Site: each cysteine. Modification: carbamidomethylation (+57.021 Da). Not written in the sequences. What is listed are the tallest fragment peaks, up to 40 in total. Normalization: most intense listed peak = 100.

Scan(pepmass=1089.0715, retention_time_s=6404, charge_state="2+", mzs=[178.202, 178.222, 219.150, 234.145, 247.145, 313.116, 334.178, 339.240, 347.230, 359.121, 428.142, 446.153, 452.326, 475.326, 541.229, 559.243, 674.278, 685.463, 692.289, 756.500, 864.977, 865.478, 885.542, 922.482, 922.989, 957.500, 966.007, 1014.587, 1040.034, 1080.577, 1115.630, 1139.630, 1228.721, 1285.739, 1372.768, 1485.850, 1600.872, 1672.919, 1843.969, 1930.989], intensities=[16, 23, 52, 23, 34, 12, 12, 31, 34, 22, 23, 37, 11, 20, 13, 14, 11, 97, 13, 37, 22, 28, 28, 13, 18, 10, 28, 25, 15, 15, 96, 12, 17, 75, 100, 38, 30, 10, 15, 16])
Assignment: VFSN(deam)GADLSGITEEAPLKLSK
Probability: 98%
Mods: deamidation on N4
Elemental formula: C96H157N23O34
Calculated mass: 2176.1263 Da
Precursor mass error: +1.0 ppm
Matched intensity: 83%
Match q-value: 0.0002
Stretches of unproven order: V1-F2, G5-A6, P16-L17, S20-K21
Assigned peaks:
1372.768 → y13
685.463 → y6
1115.630 → y10
1285.739 → y12
219.150 → a2
1485.850 → y14
756.500 → y7
347.230 → y3
247.145 → b2
339.240 → internal PLK
1600.872 → y15
966.007 → y19²⁺
885.542 → y8
865.478 → y17²⁺ M+1
1014.587 → y9
234.145 → y2
359.121 → internal N(deam)GAD
864.977 → y17²⁺
475.326 → y4
922.989 → y18²⁺ M+1
1228.721 → y11
1930.989 → y19
1843.969 → y18
922.482 → y18²⁺
692.289 → b7
334.178 → b3
452.326 → internal PLKL
674.278 → b7-H2O
957.500 → y19-NH3²⁺

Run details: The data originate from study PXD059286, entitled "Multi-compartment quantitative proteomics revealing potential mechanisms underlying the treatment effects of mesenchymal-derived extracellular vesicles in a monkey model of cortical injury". Sample source (organism): Macaca mulatta. Recorded for this sample: material: depleted plasma; health: cortical injury of primary motor cortex; time: 14 days after injury (before second infusion). The sample was digested using trypsin. These are HCD spectra acquired on Orbitrap Fusion Lumos.